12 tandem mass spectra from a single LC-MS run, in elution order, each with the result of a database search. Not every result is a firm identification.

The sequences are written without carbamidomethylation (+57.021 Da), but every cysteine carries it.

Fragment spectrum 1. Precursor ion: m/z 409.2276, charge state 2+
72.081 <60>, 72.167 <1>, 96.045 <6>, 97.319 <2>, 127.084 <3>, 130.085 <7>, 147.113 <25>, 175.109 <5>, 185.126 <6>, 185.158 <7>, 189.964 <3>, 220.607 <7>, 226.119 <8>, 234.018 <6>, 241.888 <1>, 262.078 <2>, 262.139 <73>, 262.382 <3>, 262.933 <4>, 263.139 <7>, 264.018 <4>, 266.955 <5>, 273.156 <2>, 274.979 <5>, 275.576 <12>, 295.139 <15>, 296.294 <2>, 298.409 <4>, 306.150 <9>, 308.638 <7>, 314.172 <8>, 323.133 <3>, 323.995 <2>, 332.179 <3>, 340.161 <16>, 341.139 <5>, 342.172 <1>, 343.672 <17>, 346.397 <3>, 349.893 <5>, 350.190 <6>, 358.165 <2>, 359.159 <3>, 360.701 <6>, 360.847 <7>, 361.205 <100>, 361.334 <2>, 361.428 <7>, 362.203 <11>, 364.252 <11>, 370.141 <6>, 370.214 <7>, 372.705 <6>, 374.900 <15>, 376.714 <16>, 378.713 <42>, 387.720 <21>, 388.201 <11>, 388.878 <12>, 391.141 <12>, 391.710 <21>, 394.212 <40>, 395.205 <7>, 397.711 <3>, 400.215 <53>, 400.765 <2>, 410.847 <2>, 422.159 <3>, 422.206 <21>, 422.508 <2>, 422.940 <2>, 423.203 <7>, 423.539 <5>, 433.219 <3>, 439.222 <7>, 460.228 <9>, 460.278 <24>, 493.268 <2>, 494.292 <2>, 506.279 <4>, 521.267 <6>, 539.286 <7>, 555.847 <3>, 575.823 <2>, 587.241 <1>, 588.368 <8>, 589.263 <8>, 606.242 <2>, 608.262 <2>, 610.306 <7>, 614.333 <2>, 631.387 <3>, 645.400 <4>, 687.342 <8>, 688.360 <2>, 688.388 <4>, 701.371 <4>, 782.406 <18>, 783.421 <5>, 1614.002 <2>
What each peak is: y1 +K at 147.113, y2 +D at 262.139, y3 +V at 361.205, y4 +V at 460.278, y5 +K[Carbamyl] at 631.387, y6 +G at 688.388, b3 +EGK[Carbamyl] at 358.165, y1-NH3 at 130.085, b3-H2O at 340.161, b3-NH3 at 341.139, b4-H2O at 439.222, b4-NH3++ at 220.607, b5-NH3 at 539.286, parent-H2O++ at 400.215, int. VVD at 314.172, imm. V at 72.081
Top hit: EGK[Carbamyl]VVDK 90%
Modifications: carbamylation on K3
Formula: C34H60N10O13
Calculated monoisotopic mass: 816.4341 Da

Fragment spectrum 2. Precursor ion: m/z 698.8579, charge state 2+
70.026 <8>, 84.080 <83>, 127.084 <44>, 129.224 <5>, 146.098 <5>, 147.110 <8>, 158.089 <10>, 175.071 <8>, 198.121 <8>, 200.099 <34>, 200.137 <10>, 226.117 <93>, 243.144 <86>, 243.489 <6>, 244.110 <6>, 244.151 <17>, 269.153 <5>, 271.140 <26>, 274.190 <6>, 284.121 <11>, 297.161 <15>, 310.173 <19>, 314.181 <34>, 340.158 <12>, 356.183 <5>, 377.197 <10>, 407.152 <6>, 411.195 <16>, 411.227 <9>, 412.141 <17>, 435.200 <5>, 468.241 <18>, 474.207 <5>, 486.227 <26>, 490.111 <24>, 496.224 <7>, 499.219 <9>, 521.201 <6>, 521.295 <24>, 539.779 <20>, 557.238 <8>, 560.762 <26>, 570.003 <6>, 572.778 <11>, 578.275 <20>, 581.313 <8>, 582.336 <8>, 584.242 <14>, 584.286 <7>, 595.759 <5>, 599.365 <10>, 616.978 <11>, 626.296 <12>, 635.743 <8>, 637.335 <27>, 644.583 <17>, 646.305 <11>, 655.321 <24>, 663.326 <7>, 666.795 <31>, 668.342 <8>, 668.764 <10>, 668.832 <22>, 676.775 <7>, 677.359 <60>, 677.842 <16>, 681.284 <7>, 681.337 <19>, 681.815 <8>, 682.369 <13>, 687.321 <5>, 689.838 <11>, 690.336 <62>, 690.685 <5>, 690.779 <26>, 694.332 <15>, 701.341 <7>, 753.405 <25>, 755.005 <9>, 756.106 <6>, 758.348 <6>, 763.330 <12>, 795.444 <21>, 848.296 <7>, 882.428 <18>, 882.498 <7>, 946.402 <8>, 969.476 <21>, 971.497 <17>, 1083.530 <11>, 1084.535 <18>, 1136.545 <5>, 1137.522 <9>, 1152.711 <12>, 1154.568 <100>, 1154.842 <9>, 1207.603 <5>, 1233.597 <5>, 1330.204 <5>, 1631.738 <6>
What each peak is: y1 +K at 147.110, y2 +Y at 310.173, y3 +T at 411.227, y4 +G at 468.241, y5 +L at 581.313, y6 +T at 682.369, y7 +A at 753.405, y9 +SE at 969.476, y10 +N at 1083.530, y11 +A at 1154.568, y12++ +K[Carbamyl] at 663.326, b2 +AK[Carbamyl] at 243.144, b3 +A at 314.181, y11-H2O at 1136.545, y11-NH3 at 1137.522, b2-NH3 at 226.117, b3-NH3 at 297.161, b4-NH3 at 411.195, b6-H2O at 626.296, parent-H2O++ at 689.838, parent-NH3++ at 690.336, imm. K-NH3 at 84.080
Top hit: AK[Carbamyl]ANSEATLGTYK 90%
Modifications: carbamylation on K2
Formula: C59H97N17O22
Calculated monoisotopic mass: 1395.6994 Da

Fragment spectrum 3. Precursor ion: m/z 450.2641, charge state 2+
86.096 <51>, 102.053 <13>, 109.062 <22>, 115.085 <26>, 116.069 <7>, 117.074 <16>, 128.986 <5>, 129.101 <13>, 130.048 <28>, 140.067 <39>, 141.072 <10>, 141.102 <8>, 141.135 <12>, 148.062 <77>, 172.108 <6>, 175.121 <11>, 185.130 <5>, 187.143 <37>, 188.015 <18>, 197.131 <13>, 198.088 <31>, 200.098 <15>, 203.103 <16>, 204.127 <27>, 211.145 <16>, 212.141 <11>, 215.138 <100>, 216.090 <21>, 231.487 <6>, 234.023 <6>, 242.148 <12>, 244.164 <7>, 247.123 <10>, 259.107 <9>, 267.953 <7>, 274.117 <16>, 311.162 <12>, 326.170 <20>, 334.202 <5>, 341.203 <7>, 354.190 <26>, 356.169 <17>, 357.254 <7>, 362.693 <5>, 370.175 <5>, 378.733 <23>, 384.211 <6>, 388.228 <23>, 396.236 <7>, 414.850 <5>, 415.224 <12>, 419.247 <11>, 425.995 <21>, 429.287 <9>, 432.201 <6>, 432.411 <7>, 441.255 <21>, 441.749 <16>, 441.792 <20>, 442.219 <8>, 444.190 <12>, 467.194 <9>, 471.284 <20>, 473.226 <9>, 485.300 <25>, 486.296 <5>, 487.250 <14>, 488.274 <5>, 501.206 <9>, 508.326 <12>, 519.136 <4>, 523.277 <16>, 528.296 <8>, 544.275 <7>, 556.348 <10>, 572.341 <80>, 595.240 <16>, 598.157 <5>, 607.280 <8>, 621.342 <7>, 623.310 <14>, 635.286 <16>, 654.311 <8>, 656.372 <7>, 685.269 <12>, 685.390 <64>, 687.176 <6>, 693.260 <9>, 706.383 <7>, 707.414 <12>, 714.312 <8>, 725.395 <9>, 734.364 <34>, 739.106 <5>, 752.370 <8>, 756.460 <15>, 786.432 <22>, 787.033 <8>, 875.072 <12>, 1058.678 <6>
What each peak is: y2 +PK at 244.164, y3 +L at 357.254, y5 +GA at 485.300, y6 +A at 556.348, y7 +E at 685.390, y8 +T at 786.432, b2 +LT at 215.138, b4 +EA at 415.224, b7 +GAL at 656.372, y1-H2O at 129.101, b2-H2O at 197.131, b3-H2O at 326.170, a2 at 187.143, parent-H2O++ at 441.255, parent-NH3++ at 441.749, imm. L/I at 86.096
Top hit: LTEAGALPK 98%
Modifications: none
Formula: C40H70N10O13
Calculated monoisotopic mass: 898.5124 Da
Cleavage: one end was not made by the enzyme

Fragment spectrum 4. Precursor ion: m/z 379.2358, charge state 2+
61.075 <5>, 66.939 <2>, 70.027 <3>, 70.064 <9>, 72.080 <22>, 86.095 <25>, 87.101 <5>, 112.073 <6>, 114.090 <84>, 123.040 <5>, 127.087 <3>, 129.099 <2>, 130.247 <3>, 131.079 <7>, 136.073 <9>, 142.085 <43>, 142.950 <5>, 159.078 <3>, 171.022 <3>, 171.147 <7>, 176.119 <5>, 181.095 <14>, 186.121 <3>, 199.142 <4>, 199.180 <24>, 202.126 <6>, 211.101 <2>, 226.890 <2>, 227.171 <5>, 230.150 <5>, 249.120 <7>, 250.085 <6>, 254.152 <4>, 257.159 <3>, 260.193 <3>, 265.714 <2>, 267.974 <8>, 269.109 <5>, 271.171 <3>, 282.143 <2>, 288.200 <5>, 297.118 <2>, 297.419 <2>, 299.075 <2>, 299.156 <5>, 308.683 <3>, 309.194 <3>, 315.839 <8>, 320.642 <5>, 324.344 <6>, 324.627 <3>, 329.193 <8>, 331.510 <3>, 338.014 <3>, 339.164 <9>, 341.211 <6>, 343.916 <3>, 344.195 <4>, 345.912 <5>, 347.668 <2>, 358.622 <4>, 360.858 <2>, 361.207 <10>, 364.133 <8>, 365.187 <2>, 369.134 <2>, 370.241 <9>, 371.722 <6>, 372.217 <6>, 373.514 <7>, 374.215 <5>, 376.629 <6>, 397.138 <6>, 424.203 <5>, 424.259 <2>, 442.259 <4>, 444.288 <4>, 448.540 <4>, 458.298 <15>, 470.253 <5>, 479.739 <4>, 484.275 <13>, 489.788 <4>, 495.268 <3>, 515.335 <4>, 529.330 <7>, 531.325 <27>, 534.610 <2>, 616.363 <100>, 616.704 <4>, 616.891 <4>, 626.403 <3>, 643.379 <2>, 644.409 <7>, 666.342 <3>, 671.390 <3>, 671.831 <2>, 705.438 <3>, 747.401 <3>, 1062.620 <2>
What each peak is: y4 at 458.298, y5 +A at 529.330, y6 +N at 643.379, y2-H2O at 230.150, b3-NH3 at 282.143, a3 at 271.171, imm. P at 70.064, imm. L/I at 86.095
Top hit: LNAPLTK via the M+1 peak 45%; something else 55%

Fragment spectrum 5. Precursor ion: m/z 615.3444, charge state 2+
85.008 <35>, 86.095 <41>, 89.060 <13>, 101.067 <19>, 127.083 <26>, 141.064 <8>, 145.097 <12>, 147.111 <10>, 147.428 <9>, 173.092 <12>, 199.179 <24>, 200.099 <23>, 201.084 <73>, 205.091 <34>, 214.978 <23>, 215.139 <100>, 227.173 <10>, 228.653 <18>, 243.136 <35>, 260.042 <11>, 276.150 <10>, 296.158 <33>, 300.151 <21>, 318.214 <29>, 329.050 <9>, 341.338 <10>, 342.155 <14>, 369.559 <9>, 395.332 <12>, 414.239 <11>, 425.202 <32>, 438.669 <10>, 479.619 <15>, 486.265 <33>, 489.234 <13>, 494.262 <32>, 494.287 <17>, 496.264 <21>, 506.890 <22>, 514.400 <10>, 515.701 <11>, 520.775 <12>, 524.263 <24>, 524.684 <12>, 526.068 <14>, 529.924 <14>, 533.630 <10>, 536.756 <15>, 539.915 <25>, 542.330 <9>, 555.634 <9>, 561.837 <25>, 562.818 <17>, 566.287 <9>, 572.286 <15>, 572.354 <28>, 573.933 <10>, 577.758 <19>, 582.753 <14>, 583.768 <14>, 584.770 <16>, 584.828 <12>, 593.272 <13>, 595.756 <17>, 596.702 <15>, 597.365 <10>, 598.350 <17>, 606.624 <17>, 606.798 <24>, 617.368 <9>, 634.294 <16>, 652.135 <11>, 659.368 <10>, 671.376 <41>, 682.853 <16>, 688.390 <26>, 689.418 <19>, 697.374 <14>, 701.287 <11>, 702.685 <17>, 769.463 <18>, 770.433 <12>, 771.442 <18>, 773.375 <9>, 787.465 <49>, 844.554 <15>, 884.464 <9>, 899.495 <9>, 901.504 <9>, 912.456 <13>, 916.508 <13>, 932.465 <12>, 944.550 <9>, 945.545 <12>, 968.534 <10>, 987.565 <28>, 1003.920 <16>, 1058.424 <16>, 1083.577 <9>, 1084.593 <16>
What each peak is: y2 +KK[Carbamyl] at 318.214, y5 +QEL at 688.390, y6 +V at 787.465, y7 +E at 916.508, y8 +A at 987.565, b2 +EI at 243.136, b8 at 912.456, b9++ +K at 520.775, y1-NH3 at 173.092, y4-H2O at 542.330, y5-NH3 at 671.376, y6-H2O at 769.463, y6-NH3 at 770.433, y7-NH3 at 899.495, b3-H2O at 296.158, b4-H2O at 425.202, b5-H2O at 524.263, a2 at 215.139, a8 at 884.464, imm. L/I at 86.095
Top hit: EIAEVQELKK[Carbamyl] 45%; EIAEVQELK[Carbamyl]K 40%

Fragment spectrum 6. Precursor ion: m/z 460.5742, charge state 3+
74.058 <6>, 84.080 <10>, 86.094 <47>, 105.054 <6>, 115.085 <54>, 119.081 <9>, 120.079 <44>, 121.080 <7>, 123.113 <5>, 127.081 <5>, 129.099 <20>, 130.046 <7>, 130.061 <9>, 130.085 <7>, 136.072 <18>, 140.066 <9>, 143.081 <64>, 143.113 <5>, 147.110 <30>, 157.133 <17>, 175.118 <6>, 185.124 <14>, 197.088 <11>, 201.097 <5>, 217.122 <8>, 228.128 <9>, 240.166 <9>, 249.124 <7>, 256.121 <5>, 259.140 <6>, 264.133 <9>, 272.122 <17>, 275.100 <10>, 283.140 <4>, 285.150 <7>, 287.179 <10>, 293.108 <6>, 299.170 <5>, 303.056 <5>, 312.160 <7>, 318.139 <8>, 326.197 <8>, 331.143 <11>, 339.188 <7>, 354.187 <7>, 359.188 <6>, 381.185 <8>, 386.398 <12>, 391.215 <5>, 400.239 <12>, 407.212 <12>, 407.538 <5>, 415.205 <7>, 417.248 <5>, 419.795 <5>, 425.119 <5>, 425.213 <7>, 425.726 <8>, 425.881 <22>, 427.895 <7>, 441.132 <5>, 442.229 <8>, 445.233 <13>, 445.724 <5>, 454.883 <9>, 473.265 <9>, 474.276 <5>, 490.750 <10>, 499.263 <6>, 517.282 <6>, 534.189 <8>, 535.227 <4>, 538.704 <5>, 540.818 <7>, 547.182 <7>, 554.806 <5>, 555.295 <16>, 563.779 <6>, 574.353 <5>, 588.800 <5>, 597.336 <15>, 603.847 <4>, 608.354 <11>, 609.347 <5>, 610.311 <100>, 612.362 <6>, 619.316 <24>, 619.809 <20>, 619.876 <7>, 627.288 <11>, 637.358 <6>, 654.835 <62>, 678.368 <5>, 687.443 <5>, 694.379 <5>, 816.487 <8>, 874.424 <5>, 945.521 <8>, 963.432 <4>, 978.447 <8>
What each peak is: y5 at 574.353, y6 +I at 687.443, y7 +E at 816.487, y8 +E at 945.521, y8++ at 473.265, y10++ +T[Formyl]Y at 619.316, y11++ +A at 654.835, b2 +AA at 143.081, b3 +T[Formyl] at 272.122, y1-NH3 at 130.085, y10-H2O++ at 610.311, a2 at 115.085, imm. K-NH3 at 84.080, imm. L/I at 86.094
Top hit: AAT[Formyl]YEEIKDAIK 90%
Modifications: formylation on T3
Formula: C61H98N14O22
Calculated monoisotopic mass: 1378.6980 Da

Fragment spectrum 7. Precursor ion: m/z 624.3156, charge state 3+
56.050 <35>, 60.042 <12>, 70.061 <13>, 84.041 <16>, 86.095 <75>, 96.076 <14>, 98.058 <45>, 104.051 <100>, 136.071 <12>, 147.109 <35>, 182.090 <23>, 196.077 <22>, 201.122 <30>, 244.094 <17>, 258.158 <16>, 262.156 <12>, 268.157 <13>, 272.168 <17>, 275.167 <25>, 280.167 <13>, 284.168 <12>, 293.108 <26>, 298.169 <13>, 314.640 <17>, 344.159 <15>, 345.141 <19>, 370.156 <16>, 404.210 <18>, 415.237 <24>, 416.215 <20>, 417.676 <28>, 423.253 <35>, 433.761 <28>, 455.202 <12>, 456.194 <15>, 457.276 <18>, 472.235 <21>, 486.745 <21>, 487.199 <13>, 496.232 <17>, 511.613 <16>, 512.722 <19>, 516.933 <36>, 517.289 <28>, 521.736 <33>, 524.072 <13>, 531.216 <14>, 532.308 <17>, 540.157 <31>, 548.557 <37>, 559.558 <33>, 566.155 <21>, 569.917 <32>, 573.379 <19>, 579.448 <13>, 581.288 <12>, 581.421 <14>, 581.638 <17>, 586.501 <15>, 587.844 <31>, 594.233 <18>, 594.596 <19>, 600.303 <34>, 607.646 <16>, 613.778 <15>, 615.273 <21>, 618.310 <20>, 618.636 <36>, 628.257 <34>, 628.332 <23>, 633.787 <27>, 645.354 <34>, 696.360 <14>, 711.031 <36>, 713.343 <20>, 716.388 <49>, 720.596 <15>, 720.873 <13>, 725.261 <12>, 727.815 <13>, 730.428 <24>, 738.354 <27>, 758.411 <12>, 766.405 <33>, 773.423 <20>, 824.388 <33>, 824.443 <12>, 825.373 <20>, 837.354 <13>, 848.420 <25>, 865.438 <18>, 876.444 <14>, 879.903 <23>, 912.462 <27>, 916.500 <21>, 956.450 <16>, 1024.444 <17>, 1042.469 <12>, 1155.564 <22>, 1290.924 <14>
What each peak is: y1 +K at 147.109, y2 +Q at 275.167, y4 +VE[Methyl] at 517.289, y5 +Q at 645.354, y6 +A at 716.388, y7++ +I at 415.237, y8 +S at 916.500, b2 +YE at 293.108, b4 +HT at 531.216, b5 +P at 628.257, b5++ at 314.640, b7 +PV at 824.388, b9 +MS at 1042.469, b9++ at 521.736, b10 +I at 1155.564, y5-NH3 at 628.332, b9-H2O at 1024.444, b9-H2O++ at 512.722, parent-H2O+++ at 618.310, parent-NH3+++ at 618.636, imm. L/I at 86.095, imm. M at 104.051
Top hit: YEHTPPVMSIAQVE[Methyl]QK 55%; something else 45%

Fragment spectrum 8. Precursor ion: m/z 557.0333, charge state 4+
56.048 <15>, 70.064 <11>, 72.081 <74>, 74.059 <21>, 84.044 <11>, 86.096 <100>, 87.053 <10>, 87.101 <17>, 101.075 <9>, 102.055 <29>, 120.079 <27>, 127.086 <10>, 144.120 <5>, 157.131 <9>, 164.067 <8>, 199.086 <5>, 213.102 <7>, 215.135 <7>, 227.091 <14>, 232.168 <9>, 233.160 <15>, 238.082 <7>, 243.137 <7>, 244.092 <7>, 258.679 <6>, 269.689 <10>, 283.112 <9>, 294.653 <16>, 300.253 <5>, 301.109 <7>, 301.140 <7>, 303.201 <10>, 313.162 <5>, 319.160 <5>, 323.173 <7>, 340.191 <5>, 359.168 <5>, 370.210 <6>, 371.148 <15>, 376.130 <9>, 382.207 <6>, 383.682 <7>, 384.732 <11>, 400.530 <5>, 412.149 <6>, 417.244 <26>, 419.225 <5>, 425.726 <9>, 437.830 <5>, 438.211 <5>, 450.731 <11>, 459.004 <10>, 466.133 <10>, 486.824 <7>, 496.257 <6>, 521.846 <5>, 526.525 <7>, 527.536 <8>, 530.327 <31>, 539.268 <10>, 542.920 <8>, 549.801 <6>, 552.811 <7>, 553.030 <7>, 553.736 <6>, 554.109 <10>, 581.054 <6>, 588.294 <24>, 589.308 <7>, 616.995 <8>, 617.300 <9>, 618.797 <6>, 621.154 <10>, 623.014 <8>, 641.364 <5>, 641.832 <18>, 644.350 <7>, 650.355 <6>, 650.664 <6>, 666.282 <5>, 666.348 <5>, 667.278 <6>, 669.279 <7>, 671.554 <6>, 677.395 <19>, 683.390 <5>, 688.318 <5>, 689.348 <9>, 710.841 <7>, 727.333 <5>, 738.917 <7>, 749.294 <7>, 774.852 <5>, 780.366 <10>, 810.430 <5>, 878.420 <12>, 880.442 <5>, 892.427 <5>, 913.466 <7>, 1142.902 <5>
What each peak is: no ion series assigned
Top hit: no confident match

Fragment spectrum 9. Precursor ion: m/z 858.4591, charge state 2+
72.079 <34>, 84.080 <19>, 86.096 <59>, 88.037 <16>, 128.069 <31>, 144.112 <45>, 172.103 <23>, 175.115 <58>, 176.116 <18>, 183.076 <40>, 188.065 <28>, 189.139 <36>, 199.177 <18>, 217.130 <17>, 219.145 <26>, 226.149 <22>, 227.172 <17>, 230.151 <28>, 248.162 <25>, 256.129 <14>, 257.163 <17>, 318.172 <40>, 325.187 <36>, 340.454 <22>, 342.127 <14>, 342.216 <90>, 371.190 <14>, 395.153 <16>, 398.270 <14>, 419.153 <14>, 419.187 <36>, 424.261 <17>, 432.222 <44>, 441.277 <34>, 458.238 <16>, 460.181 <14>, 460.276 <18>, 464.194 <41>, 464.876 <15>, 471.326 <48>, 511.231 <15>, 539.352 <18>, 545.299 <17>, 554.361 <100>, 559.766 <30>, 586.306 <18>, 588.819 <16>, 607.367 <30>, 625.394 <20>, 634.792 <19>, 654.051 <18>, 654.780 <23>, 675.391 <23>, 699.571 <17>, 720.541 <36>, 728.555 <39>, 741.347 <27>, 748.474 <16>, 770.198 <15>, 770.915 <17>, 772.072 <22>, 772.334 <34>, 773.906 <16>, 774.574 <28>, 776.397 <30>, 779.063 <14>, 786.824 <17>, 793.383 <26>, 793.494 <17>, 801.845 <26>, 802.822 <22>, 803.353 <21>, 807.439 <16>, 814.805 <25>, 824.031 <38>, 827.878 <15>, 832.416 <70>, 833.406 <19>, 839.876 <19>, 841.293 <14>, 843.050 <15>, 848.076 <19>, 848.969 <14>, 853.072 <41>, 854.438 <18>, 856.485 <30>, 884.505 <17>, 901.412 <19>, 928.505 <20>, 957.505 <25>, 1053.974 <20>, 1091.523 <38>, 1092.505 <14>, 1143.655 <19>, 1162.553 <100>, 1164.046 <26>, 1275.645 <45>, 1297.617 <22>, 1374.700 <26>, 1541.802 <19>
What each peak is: y3 +EQR at 432.222, y4 +L at 545.299, y7 +GET at 832.416, y9 +CV at 1091.523, y10 +A at 1162.553, y11 +I at 1275.645, y12 +V at 1374.700, b3 +GLK[Carbamyl] at 342.216, b4 +V at 441.277, b5 +I at 554.361, b6 +A at 625.394, b8 +CV at 884.505, b11++ +GET at 586.306, b14 +LEQ at 1541.802, b3-NH3 at 325.187, b4-NH3 at 424.261, int. LEQ at 371.190, imm. V at 72.079, imm. L/I at 86.096
Top hit: GLK[Carbamyl]VIACVGETLEQR 60%; [Carbamyl]-GLKVIACVGETLEQR 20%; something else 20%

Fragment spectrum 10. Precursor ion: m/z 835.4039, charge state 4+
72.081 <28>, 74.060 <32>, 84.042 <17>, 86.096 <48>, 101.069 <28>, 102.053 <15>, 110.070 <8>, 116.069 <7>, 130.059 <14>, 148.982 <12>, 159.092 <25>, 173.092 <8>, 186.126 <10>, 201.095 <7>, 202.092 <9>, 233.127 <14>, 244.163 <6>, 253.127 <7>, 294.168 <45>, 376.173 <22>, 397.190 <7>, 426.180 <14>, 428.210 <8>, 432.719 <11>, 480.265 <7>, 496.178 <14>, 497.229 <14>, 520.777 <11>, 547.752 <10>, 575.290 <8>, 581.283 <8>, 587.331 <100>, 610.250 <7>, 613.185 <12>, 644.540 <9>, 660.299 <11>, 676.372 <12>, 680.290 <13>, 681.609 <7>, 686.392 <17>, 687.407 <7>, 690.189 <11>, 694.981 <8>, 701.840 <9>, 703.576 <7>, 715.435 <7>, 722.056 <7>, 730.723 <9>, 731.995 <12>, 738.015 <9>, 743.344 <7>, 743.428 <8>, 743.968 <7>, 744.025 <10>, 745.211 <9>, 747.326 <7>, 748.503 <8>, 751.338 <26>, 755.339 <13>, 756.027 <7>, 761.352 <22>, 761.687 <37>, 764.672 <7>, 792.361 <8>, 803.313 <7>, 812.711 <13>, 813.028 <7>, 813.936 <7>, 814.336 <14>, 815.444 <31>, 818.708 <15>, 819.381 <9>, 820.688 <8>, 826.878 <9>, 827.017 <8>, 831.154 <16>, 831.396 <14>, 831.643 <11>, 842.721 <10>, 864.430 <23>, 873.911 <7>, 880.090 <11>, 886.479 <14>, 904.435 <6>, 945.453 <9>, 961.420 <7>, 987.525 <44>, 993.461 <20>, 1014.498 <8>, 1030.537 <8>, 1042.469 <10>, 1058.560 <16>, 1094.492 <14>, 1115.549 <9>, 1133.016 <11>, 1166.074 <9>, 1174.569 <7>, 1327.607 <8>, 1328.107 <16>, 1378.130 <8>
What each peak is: y5 at 587.331, y5++ at 294.168, y6 +V at 686.392, y7 +E at 815.444, y13++ at 701.840, b4 at 496.178, b6 +IA at 680.290, b7 +A at 751.338, b7++ at 376.173, b8 +L at 864.430, b8++ at 432.719, b9 +E at 993.461, b9++ at 497.229, b10 +T at 1094.492, b10++ at 547.752, b19+++ at 731.995, b20++ +A at 1133.016, b22+++ +AT at 813.028, parent-NH3++++ at 831.154, int. PYEQAA at 660.299, imm. V at 72.081, imm. T at 74.060, imm. L/I at 86.096, imm. Q at 101.069, imm. E at 102.053, imm. H at 110.070, imm. W at 159.092
Top hit: HNDEIAALETWN[Ammonia-loss]NGKPYEQAATSEVPMLAR 15%; HNDEIAALETWNN[Ammonia-loss]GKPYEQAATSEVPMLAR 15%; HNDEIAALETWNNGKPYEQ[Ammonia-loss]AATSEVPMLAR 5%; something else 65%

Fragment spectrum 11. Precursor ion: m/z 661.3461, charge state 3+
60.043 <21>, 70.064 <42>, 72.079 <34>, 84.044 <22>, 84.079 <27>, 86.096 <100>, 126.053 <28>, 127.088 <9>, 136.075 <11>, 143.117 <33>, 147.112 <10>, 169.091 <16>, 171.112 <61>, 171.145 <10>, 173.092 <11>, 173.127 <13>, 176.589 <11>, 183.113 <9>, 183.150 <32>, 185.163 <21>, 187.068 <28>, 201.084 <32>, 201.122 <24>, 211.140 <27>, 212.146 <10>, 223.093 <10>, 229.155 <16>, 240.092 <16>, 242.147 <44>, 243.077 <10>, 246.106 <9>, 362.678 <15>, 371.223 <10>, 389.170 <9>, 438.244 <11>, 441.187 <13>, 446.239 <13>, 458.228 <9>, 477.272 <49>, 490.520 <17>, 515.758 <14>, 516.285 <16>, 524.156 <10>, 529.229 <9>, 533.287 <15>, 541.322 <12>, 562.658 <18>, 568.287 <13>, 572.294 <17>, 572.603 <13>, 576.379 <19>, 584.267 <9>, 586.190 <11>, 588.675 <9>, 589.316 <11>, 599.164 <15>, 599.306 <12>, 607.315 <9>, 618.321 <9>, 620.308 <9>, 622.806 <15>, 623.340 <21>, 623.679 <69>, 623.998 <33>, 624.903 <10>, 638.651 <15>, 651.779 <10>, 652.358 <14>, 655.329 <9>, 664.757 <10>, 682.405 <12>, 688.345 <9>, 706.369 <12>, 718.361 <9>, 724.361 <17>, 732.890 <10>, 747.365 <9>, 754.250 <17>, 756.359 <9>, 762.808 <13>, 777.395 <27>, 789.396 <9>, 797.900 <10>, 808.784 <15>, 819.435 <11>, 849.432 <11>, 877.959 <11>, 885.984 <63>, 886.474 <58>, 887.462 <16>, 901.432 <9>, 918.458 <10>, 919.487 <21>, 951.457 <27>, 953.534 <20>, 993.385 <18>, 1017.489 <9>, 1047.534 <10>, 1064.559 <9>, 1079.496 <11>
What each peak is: y1 +K at 147.112, y6 at 706.369, y7 +A at 777.395, y9 +SS at 951.457, y10 +L at 1064.559, y11++ +K[Carbamyl] at 618.321, y13++ +TQ at 732.890, b2 +GL at 171.112, b3 +A at 242.147, b7 at 747.365, b8 +K[Carbamyl] at 918.458, b9++ +L at 516.285, y3-H2O at 371.223, y6-H2O at 688.345, y10-NH3 at 1047.534, y13-NH3++ at 724.361, y14-NH3++ at 797.900, b8-NH3 at 901.432, a2 at 143.117, parent-H2O+++ at 655.329, int. SSA at 246.106, imm. E-H2O at 84.044, imm. K-NH3 at 84.079, imm. L/I at 86.096
Top hit: GLAEFTQK[Carbamyl]LSSATTDLEK 90%
Modifications: carbamylation on K8
Formula: C85H140N22O32
Calculated monoisotopic mass: 1981.0004 Da

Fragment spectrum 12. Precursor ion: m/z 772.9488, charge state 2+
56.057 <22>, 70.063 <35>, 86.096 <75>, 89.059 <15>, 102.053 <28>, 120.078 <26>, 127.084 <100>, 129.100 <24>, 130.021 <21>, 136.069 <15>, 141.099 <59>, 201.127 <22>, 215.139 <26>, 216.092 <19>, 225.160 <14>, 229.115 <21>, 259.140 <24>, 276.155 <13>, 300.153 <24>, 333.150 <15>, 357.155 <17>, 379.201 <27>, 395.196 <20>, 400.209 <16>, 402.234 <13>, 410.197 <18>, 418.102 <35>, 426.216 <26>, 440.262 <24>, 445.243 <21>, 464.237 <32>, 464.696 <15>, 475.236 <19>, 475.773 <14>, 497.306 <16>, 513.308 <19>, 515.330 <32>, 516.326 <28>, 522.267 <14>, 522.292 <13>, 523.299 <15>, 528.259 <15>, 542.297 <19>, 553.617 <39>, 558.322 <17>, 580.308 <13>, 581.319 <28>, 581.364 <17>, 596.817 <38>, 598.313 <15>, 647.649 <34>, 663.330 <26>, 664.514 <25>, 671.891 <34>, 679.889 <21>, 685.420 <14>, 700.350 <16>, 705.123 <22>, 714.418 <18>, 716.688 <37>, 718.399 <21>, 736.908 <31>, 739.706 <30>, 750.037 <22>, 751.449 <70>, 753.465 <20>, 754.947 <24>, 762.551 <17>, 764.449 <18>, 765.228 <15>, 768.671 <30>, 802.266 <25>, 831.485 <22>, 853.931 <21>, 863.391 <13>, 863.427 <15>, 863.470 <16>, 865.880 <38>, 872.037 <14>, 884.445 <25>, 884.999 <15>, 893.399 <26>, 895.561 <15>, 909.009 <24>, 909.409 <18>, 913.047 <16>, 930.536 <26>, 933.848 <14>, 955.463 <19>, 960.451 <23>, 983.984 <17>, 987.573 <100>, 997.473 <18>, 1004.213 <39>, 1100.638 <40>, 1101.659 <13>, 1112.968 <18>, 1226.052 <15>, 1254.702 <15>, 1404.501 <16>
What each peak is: y2 +EK at 276.155, y6 at 718.399, y7 +I at 831.485, y8 +V at 930.536, y9 +G at 987.573, y10 +I at 1100.638, y12++ +SK[Carbamyl] at 679.889, b4 at 445.243, b5 +I at 558.322, b7 +GV at 714.418, b10++ +IES at 522.292, b6-NH3 at 598.313, parent-NH3++ at 764.449, imm. L/I at 86.096
Top hit: VSSK[Carbamyl]IGVIESLLEK 90%
Modifications: carbamylation on K4
Formula: C68H121N17O23
Calculated monoisotopic mass: 1543.8821 Da

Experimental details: The specimen is from Morus alba. Sample details: material: suspension culture cells; extract: total protein, phenol extraction, tryptic digest. Enzyme: trypsin. Instrument used: 6550 iFunnel Q-TOF LC/MS. Fragmentation used: CID.